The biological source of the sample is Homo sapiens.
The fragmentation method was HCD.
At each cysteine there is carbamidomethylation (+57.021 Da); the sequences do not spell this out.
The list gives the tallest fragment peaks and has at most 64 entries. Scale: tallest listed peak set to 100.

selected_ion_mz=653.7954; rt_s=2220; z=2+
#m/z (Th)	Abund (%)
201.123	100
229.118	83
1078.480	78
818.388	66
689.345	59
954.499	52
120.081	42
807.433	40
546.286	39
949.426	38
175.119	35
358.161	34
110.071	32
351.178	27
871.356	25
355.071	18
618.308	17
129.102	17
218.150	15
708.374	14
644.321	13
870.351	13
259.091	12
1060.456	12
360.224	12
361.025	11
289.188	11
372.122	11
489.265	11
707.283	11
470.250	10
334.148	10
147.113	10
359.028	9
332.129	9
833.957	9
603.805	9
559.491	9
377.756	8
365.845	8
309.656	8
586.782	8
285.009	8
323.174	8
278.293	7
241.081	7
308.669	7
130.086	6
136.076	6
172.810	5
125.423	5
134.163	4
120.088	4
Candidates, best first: {"VEEMEAEEAAAK": "secure"}
Molecular formula: C53H87N13O23S
Monoisotopic mass: 1305.5758 Da
Mass error: +0.3 ppm
Explained intensity: 54%
Backbone bonds with an ion: 10 of 11
Species: Homo sapiens
Matched peaks:
129.102 y1-H2O
130.086 y1-NH3
147.113 y1
201.123 a2
218.150 y2
229.118 b2
241.081 int. EE-H2O
259.091 int. EE
289.188 y3
309.656 y6^2
332.129 int. MEA
358.161 b3
360.224 y4
489.265 y5
618.308 y6
689.345 y7
818.388 y8
949.426 y9
1060.456 y10-H2O
1078.480 y10